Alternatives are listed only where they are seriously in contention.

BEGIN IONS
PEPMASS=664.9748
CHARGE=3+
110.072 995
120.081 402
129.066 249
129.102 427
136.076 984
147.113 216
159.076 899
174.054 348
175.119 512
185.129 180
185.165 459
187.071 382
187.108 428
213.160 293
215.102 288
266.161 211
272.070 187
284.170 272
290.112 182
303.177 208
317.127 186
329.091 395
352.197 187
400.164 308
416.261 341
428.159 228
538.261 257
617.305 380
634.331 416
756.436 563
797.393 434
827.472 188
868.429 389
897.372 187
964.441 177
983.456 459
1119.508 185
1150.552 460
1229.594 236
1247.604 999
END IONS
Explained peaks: 110.072 immonium H, 136.076 immonium Y, 159.076 a2, 175.119 y1, 187.071 b2, 303.177 y2, 352.197 internal TLH, 416.261 y3, 538.261 b5, 617.305 b6-H2O, 634.331 y4, 797.393 y5, 868.429 y6, 897.372 b8, 983.456 y7
Top hit: DATLHPM[Oxidation]DIDAYW[Dioxidation]LQR (confidence 0.80); DATLHP[Oxidation]MDIDAYW[Dioxidation]LQR (confidence 0.05)
Precursor neutral mass: 1991.903 Da

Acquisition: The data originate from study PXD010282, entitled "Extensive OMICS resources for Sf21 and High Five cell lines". The study's record names Spodoptera frugiperda and Trichoplusia ni. Sample details: strain: Sf21; material: cells; extract: tryptic peptides, high pH reversed-phase prefractionated; method: MaxQuant Andromeda peak list, HCD FTMS. Proteolysis: trypsin. Where isotope peaks gave a fragment's charge, it was converted to its singly charged m/z.